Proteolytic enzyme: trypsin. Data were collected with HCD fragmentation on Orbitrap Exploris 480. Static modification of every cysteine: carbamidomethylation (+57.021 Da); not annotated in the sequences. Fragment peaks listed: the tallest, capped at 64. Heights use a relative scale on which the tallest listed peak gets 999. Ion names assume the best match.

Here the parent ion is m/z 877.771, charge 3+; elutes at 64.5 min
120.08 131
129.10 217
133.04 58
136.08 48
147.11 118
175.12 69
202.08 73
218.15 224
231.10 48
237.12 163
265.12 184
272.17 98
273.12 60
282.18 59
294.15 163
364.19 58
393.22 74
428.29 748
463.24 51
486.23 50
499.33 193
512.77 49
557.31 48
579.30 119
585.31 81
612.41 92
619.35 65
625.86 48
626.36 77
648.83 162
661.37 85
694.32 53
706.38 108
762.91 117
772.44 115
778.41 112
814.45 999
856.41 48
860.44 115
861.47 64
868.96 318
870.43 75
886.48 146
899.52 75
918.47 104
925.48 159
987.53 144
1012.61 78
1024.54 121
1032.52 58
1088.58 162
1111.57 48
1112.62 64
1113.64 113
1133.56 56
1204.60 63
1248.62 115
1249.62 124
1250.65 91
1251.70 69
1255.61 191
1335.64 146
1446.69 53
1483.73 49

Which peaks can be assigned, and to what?
120.08: imm F | 129.10: y1-H2O | 133.04: imm C(cam) | 136.08: imm Y | 147.11: y1 | 202.08: internal SN | 218.15: y2 | 237.12: a2 | 265.12: b2 | 273.12: internal SNA | 282.18: internal LAP | 364.19: b3 | 428.29: y4 | 463.24: b8 2+ | 499.33: y5 | 512.77: b9 2+ | 612.41: y6 | 648.83: b12 2+ | 772.44: y7 | 778.41: b7 | 886.48: y8 | 925.48: b8 | 987.53: y9 | 1024.54: b9 | 1088.58: y10 | 1111.57: b10 | 1248.62: y11 | 1249.62: y11 M+1 | 1335.64: y12

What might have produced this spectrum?
TYVKGTQFVSNASCTTNCLAPIAK
Match confidence: 99%